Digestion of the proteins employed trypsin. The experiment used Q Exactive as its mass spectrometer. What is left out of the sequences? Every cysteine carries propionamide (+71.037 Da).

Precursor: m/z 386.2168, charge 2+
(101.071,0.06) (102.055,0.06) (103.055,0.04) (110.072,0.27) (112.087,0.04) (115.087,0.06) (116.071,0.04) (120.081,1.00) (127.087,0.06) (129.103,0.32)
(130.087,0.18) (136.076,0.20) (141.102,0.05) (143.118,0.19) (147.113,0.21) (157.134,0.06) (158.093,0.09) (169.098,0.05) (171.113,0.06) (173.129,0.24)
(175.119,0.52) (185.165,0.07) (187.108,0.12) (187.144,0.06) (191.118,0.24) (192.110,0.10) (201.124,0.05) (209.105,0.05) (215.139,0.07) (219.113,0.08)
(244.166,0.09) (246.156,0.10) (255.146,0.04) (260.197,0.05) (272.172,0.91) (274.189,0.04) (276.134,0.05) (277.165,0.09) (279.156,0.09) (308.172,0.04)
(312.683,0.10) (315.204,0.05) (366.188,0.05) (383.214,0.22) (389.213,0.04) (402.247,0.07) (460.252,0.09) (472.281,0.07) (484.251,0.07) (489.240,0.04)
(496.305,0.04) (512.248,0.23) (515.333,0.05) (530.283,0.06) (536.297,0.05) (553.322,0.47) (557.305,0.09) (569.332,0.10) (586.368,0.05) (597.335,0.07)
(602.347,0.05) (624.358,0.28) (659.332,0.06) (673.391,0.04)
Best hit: FAGIHAR (secure)
Mods: none
Calculated monoisotopic mass: 770.4188 Da
Precursor mass error: +0.4 ppm
Intensity explained: 46%
Cleavages seen: 6 of 6
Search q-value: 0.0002
Order taken from the database: none
Identified fragments:
(101.071,0.06)[?] (102.055,0.06)[?] (103.055,0.04)[?] (110.072,0.27)[immonium H] (112.087,0.04)[immonium R-NH3] (115.087,0.06)[?] (116.071,0.04)[?] (120.081,1.00)[immonium F] (127.087,0.06)[?] (129.103,0.32)[?]
(130.087,0.18)[?] (136.076,0.20)[?] (141.102,0.05)[?] (143.118,0.19)[int. GI-CO] (147.113,0.21)[?] (157.134,0.06)[?] (158.093,0.09)[y1-NH3+] (169.098,0.05)[?] (171.113,0.06)[int. GI] (173.129,0.24)[?]
(175.119,0.52)[y1+] (185.165,0.07)[?] (187.108,0.12)[?] (187.144,0.06)[?] (191.118,0.24)[a2+] (192.110,0.10)[?] (201.124,0.05)[?] (209.105,0.05)[int. HA] (215.139,0.07)[?] (219.113,0.08)[b2+]
(244.166,0.09)[?] (246.156,0.10)[y2+] (255.146,0.04)[?] (260.197,0.05)[?] (272.172,0.91)[?] (274.189,0.04)[?] (276.134,0.05)[b3+] (277.165,0.09)[y5++] (279.156,0.09)[?] (308.172,0.04)[int. GIH]
(312.683,0.10)[y6++] (315.204,0.05)[?] (366.188,0.05)[y3-NH3+] (383.214,0.22)[y3+] (389.213,0.04)[?] (402.247,0.07)[?] (460.252,0.09)[?] (472.281,0.07)[?] (484.251,0.07)[?] (489.240,0.04)[?]
(496.305,0.04)[?] (512.248,0.23)[?] (515.333,0.05)[?] (530.283,0.06)[?] (536.297,0.05)[y5-NH3+] (553.322,0.47)[y5+] (557.305,0.09)[?] (569.332,0.10)[?] (586.368,0.05)[?] (597.335,0.07)[?]
(602.347,0.05)[?] (624.358,0.28)[y6+] (659.332,0.06)[?] (673.391,0.04)[?]